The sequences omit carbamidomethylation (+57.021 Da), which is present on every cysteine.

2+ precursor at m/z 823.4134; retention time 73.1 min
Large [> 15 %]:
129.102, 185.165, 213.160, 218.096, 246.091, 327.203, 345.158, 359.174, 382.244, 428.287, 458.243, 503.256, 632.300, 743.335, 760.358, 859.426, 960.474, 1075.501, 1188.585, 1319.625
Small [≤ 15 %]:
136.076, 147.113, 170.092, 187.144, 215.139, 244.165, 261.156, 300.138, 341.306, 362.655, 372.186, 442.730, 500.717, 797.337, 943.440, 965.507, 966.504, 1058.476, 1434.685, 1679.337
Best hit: LVNMLDTVQENQNK
Probability: 99%
Not ruled out: -
PTMs: none
Chemical formula: C68H116N20O25S
Calculated monoisotopic mass: 1644.8141 Da
Error: -1.1 ppm
Explained intensity: 77%
Backbone bonds with an ion: 11 of 13
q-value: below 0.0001
Taxon: Dicentrarchus labrax
Neutral mass: 1644.812 Da
Stretches of unproven order: L1-V2, N11-Q12
Fragment matches:
147.113  y(1)+
261.156  y(2)+
503.256  y(4)+
632.300  y(5)+
760.358  y(6)+
859.426  y(7)+
960.474  y(8)+
1075.501  y(9)+
1188.585  y(10)+
1319.625  y(11)+
213.160  b(2)+
327.203  b(3)+
458.243  b(4)+
129.102  y(1)-H2O+
372.186  y(3)-NH3+
743.335  y(6)-NH3+
943.440  y(8)-NH3+
1058.476  y(9)-NH3+
185.165  a(2)+
218.096  internal NM-CO
246.091  internal NM
345.158  internal VNM
359.174  internal NML

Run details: Species: Dicentrarchus labrax. The sample: material: liver; time: 85 days of feeding. Cleaved with trypsin. The data come from Q Exactive.